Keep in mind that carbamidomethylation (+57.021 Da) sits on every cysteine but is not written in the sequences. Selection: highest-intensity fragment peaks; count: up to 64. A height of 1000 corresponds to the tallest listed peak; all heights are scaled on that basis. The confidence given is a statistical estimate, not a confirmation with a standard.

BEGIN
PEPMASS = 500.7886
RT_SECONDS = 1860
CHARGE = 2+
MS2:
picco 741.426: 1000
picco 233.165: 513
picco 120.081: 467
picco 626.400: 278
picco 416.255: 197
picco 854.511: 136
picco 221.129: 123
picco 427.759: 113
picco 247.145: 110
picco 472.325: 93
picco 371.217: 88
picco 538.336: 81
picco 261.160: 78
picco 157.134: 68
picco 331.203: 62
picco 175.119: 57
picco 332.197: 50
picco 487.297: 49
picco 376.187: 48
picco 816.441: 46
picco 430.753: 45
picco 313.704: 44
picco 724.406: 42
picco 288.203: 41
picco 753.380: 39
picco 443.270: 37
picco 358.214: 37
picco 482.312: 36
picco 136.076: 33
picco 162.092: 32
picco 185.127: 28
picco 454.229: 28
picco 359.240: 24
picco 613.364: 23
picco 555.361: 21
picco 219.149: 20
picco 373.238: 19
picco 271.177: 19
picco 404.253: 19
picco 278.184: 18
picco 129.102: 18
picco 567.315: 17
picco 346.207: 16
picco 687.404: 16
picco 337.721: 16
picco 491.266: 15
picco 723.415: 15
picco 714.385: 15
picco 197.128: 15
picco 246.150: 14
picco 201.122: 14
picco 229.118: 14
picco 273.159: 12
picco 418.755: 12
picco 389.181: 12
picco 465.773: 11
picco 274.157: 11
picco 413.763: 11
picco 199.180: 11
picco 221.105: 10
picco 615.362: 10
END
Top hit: AIEDLIAQK (confidence 0.90)
Elemental formula: C44H77N11O15 | Calculated monoisotopic mass: 999.5601 Da | Intensity explained: 5% | Bond coverage: 3 of 8 | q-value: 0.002 | Observed mass: 999.563 Da
Peak assignments: y1-H2O 129.102; a2 157.134; b2 185.127; y5-NH3 2+ 278.184; y3 346.207; y6 687.404; y7 816.441

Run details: Protease for the digest: trypsin. Fragmentation by HCD; spectra measured on LTQ Orbitrap Elite.